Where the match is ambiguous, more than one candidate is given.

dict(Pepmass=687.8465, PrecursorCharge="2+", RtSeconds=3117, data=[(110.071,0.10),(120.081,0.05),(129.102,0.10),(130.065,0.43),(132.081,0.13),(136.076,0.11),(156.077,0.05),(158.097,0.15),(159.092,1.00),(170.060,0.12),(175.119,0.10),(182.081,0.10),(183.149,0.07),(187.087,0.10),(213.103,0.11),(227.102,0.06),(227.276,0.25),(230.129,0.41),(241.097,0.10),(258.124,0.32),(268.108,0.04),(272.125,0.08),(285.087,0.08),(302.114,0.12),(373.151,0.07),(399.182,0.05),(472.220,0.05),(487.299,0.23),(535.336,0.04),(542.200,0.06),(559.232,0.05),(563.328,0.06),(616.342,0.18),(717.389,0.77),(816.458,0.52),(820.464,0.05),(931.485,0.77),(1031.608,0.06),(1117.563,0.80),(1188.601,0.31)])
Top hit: WAWDVTEAQIR
P(correct): 0.99
Chemical formula: C63H91N17O18
Monoisotopic mass: 1373.6728 Da
Matched intensity: 69%
Bond coverage: 8 of 10
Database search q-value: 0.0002
Neutral mass: 1373.678 Da
Cleavage: one end was not made by the enzyme
Order not shown by the fragments: A8-I10
Fragment assignments: 159.092 [immonium W] | 175.119 [y1] | 230.129 [a2] | 258.124 [b2] | 302.114 [int. WD] | 373.151 [int. AWD] | 472.220 [int. AWDV] | 487.299 [y4] | 559.232 [b4] | 616.342 [y5] | 717.389 [y6] | 816.458 [y7] | 931.485 [y8] | 1117.563 [y9] | 1188.601 [y10]

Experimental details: The peptides result from digestion with trypsin. Peptides were fragmented with HCD.